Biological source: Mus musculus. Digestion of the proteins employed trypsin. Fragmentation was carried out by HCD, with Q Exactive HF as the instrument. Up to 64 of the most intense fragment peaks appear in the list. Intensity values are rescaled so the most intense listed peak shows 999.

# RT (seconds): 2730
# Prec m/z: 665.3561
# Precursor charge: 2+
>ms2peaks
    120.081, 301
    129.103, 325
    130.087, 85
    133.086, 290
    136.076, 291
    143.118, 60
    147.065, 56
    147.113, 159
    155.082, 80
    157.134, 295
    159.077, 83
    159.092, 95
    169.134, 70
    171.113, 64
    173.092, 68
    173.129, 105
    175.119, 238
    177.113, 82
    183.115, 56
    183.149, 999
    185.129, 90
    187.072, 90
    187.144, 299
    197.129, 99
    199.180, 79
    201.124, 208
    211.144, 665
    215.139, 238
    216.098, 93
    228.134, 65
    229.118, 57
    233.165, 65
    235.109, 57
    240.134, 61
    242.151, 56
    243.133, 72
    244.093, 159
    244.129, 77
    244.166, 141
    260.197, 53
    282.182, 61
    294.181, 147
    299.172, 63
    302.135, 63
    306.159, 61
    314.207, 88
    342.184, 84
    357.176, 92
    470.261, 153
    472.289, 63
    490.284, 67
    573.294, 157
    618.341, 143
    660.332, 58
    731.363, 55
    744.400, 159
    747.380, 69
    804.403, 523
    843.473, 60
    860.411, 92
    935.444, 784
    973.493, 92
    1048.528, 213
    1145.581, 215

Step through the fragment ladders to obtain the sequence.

Charge 2+ and m/z 665.3561 put the neutral mass of the precursor at 1328.698 Da.

y ladder (C-terminus first), start = water + proton (19.018):
y1 175.119: +156.101 = R
y2 306.159: +131.040 = M
y4 490.284: +184.125 = possibly A + L/I (order not shown)
y5 618.341: +128.057 = Q
y6 747.380: +129.039 = E
y7 804.403: +57.023 = G
y8 935.444: +131.041 = M
y9 1048.528: +113.084 = L/I
y10 1145.581: +97.053 = P
Remainder from the last y ion to MH+: 184.12 = possibly A + L/I (order not shown)

Start at 1.007 (a proton) and follow the b series from the N-terminus:
b2 185.129: +184.122 = possibly A + L/I (order not shown)
b3 282.182: +97.053 = P

What the steps support is {184.122}PLMGEQ{184.125}MR; they leave the rest open. L stands for leucine or isoleucine, which have the same mass.

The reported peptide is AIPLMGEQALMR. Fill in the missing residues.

184.122 = AI (calculated 184.121)
184.125 = AL (calculated 184.121)
Peptide mass: 1328.694 Da (calculated).

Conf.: almost certain, 99%
Peak assignments:
mz,ion
175.12,y1
306.16,y2
490.28,y4
618.34,y5
747.38,y6
804.40,y7
935.44,y8
1048.53,y9
1145.58,y10
573.29,y10^2
185.13,b2
282.18,b3
157.13,a2
342.18,PLM internal